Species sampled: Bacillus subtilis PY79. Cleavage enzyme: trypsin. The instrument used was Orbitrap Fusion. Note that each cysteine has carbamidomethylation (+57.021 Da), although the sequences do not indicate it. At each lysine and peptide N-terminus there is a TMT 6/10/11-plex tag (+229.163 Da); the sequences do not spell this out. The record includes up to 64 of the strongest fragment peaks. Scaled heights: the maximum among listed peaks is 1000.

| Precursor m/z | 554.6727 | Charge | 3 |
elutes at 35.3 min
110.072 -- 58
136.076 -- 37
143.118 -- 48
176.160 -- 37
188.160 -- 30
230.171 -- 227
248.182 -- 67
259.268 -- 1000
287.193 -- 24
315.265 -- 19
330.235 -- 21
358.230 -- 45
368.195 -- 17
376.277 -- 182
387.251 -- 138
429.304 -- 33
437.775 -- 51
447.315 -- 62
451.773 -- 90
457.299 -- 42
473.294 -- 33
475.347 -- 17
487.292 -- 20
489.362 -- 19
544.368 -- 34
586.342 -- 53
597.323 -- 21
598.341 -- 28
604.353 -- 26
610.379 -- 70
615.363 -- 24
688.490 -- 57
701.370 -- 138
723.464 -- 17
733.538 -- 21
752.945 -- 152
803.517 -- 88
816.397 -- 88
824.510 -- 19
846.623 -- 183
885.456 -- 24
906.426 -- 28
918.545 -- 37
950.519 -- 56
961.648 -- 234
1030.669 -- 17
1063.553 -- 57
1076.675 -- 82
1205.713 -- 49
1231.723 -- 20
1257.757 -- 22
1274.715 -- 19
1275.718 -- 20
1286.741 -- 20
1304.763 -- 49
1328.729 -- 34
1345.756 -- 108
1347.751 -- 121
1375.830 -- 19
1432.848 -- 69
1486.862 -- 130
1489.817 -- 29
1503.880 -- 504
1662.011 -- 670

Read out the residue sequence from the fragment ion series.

Precursor at m/z 554.6727 and 3+, hence neutral mass 1660.996 Da.

y series, C-terminal end first, starting from the mass of water plus a proton (19.018):
y1 376.277: +357.259 = K(+229.16)
y2 733.538: +357.261 = K(+229.16)
y3 846.623: +113.085 = L/I
y4 961.648: +115.025 = a gap consistent with D
y5 1076.675: +115.027 = a gap consistent with D
y6 1205.713: +129.038 = E
y8 1375.830: +170.117 = a gap that may be A + V, or G + L/I (this step gives no order)
From the end of the y ladder to the whole peptide (MH+): 286.17 = G with the terminal +229.16

We read the b series from the N-terminus, starting from a proton (1.007):
b1 287.193: +286.186 = G with the terminal +229.16
b2 358.230: +71.037 = A
b3 457.299: +99.069 = V
b4 586.342: +129.043 = E
b5 701.370: +115.028 = a gap consistent with D
b6 816.397: +115.027 = a gap consistent with D
b8 1286.741: +470.344 = a gap that may be K(+229.16) + L/I (this step gives no order)
From: last b ion; to: whole peptide (MH+ - H2O); difference: 357.25 = K(+229.16)

What the steps support is GAVE[115.028][115.027]LKK; they leave the rest open. Read L as L or I.

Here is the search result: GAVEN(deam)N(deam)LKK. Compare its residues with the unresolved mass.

N(deam) accounts for the 115.028 gap (calc. 115.027).
N(deam) accounts for the 115.027 gap (calc. 115.027).
Total: 1660.997 Da calculated, 1660.996 Da from the precursor.

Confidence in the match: very high
Peak assignments:
ion	m/z
tag ion	230.17
b1	287.19
a2	330.24
b2	358.23
y1	376.28
a3	429.30
b3	457.30
b4	586.34
b5	701.37
y2	733.54
b6	816.40
y3	846.62
y4	961.65
y5	1076.68
y6	1205.71
b8	1286.74
y8	1375.83
parent	1662.01